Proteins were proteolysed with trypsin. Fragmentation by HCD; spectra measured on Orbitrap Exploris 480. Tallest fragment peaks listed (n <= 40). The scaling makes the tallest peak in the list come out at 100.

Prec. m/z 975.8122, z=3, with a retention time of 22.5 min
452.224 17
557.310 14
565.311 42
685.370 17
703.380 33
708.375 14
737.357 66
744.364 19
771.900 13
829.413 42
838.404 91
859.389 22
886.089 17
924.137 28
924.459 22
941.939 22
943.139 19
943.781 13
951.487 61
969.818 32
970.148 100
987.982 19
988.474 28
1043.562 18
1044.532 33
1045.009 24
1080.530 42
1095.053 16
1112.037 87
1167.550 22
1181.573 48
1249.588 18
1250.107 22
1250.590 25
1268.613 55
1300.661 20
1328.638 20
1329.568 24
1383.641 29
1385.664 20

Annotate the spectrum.
y3 452.224; b6-H2O 557.310; y4 565.311; b7-H2O 685.370; b7 703.380; y6 737.357; b14(2+) 771.900; b15(2+) 829.413; y7 838.404; y23(3+) 886.089; y16(2+) 941.939; y8 951.487; parent-H2O(3+) 969.818; parent-NH3(3+) 970.148; b18(2+) 987.982; b10 1043.562; b19(2+) 1044.532; y9 1080.530; b20(2+) 1095.053; y19(2+) 1112.037; y20-NH3(2+) 1167.550; y10 1181.573; y21(2+) 1249.588; y11-H2O 1250.590; y11 1268.613; y23(2+) 1328.638; y12 1383.641

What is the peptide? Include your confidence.
- VGIGTFQPKDEKNQDSTELTGDINYR (confidence 99%)